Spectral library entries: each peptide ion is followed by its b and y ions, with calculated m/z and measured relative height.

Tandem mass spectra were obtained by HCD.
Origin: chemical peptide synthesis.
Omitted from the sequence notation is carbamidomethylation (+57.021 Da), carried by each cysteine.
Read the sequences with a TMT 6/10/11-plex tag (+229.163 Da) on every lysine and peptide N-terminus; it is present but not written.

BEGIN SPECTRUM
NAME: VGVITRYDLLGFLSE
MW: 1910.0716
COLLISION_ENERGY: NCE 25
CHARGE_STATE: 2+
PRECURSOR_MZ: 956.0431
235.092; 8% (y(2))
329.239; 19% (b(1))
348.177; 8% (y(3))
386.260; 3% (b(2))
485.328; 10% (b(3))
495.245; 3% (y(4))
509.816; 2% (b(7)^2)
552.266; 7% (y(5))
567.329; 31% (b(8)^2)
598.413; 4% (b(4))
623.871; 7% (b(9)^2)
665.350; 6% (y(6))
680.414; 25% (b(10)^2)
708.924; 7% (b(11)^2)
778.435; 11% (y(7))
782.458; 47% (b(12)^2)
839.000; 100% (b(13)^2)
855.561; 4% (b(6))
882.516; 58% (b(14)^2)
1133.652; 11% (b(8))
1246.736; 3% (b(9))
1359.820; 6% (b(10))
1582.848; 2% (y(14))
END SPECTRUM

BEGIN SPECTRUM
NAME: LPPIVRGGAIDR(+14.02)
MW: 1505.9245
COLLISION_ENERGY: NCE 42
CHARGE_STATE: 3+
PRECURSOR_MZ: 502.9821
189.135; 89% (y(1))
304.162; 3% (y(2))
343.254; 100% (b(1))
379.717; 3% (y(7)^2)
417.246; 4% (y(3))
429.251; 4% (y(8)^2)
440.307; 11% (b(2))
453.310; 4% (b(6)^2)
488.283; 3% (y(4))
534.320; 12% (y(10)^2)
545.304; 5% (y(5))
545.850; 11% (b(9)^2)
582.846; 72% (y(11)^2)
602.326; 30% (y(6))
650.444; 16% (b(4))
659.906; 7% (b(11)^2)
749.512; 1% (b(5))
1164.685; 2% (y(11))
END SPECTRUM

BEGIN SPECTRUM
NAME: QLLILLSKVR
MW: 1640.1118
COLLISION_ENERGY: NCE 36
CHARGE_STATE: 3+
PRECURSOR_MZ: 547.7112
175.119; 100% (y(1))
358.229; 31% (b(1))
471.313; 48% (b(2))
472.826; 17% (y(6)^2)
584.397; 79% (b(3))
585.910; 21% (y(8)^2)
642.452; 45% (y(9)^2)
684.473; 38% (b(8)^2)
697.481; 69% (b(4))
718.477; 31% (y(4))
734.007; 45% (b(9)^2)
810.565; 34% (b(5))
831.561; 28% (y(5))
944.645; 21% (y(6))
1057.729; 21% (y(7))
END SPECTRUM

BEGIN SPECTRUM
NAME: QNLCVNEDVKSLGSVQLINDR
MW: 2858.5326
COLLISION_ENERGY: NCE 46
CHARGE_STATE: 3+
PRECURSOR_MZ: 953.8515
175.119; 100% (y(1))
290.146; 10% (y(2))
358.229; 79% (b(1))
404.189; 11% (y(3))
472.272; 89% (b(2))
517.273; 10% (y(4))
585.356; 42% (b(3))
601.330; 2% (y(11)^2)
630.357; 10% (y(5))
745.386; 38% (b(4))
758.416; 6% (y(6))
829.494; 3% (y(13)^2)
829.950; 3% (b(10)^2)
844.455; 11% (b(5))
857.484; 4% (y(7))
873.466; 2% (b(11)^2)
944.516; 3% (y(8))
958.498; 9% (b(6))
1001.537; 10% (y(9))
1087.540; 3% (b(7))
1114.621; 6% (y(10))
1115.599; 4% (b(16)^2)
1201.654; 7% (y(11))
1202.567; 15% (b(8))
1301.636; 3% (b(9))
END SPECTRUM

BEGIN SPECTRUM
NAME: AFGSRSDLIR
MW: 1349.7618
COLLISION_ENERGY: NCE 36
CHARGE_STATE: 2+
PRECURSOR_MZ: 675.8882
175.119; 100% (y(1))
288.203; 6% (y(2))
301.207; 18% (b(1))
374.719; 4% (b(5)^2)
401.287; 71% (y(3))
448.276; 6% (b(2))
452.254; 2% (y(8)^2)
475.748; 22% (b(7)^2)
505.297; 4% (b(3))
516.314; 4% (y(4))
532.290; 8% (b(8)^2)
588.832; 18% (b(9)^2)
592.329; 6% (b(4))
603.346; 4% (y(5))
748.430; 8% (b(5))
903.501; 6% (y(8))
950.489; 65% (b(7))
1050.569; 4% (y(9))
1063.573; 12% (b(8))
1176.657; 33% (b(9))
END SPECTRUM

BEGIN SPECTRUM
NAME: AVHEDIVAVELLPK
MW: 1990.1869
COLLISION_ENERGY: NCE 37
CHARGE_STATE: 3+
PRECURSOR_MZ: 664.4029
237.168; 4% (y(2)^2)
269.171; 3% (b(3)^2)
333.692; 5% (b(4)^2)
376.276; 14% (y(1))
391.206; 89% (b(5)^2)
400.276; 4% (b(2))
447.748; 59% (b(6)^2)
473.328; 100% (y(2))
497.282; 44% (b(7)^2)
532.801; 59% (b(8)^2)
537.335; 4% (b(3))
582.335; 8% (b(9)^2)
586.413; 13% (y(3))
646.856; 8% (b(10)^2)
666.377; 2% (b(4))
699.497; 6% (y(4))
781.404; 11% (b(5))
828.539; 6% (y(5))
894.488; 7% (b(6))
927.608; 3% (y(6))
993.557; 5% (b(7))
998.645; 2% (y(7))
1064.594; 4% (b(8))
1163.662; 1% (b(9))
1292.705; 2% (b(10))
END SPECTRUM